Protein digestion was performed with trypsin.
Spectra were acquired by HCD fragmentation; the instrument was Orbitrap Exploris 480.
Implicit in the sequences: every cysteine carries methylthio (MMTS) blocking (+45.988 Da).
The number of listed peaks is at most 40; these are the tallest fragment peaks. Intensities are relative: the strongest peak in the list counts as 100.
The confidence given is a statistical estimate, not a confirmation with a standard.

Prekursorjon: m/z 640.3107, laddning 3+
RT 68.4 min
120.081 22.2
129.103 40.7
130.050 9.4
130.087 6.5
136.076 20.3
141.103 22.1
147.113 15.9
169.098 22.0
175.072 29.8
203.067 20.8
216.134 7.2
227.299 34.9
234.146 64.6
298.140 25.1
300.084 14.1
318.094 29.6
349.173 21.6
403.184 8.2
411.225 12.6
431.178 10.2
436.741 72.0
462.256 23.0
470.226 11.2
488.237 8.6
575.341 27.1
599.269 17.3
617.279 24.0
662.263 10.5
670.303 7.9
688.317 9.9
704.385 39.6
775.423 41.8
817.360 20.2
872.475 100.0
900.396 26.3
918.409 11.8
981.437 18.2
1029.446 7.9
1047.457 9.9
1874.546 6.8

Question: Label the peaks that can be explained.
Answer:
147.113: y1
234.146: y2
349.173: y3
462.256: y4
575.341: y5
704.385: y6
775.423: y7
872.475: y8
436.741: y8(2+)
203.067: b2
318.094: b3
431.178: b4
688.317: b6
817.360: b7
918.409: b8
1047.457: b9
129.103: y1-18
130.087: y1-17
216.134: y2-18
300.084: b3-18
670.303: b6-18
900.396: b8-18
1029.446: b9-18
599.269: b11-18(2+)
175.072: a2
403.184: a4
141.103: int PA-28
169.098: int PA
298.140: int EPA
411.225: int PAEL
488.237: int KEET

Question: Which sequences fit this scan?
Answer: DSDIKEETEPAELLDSK
Confidence: 99%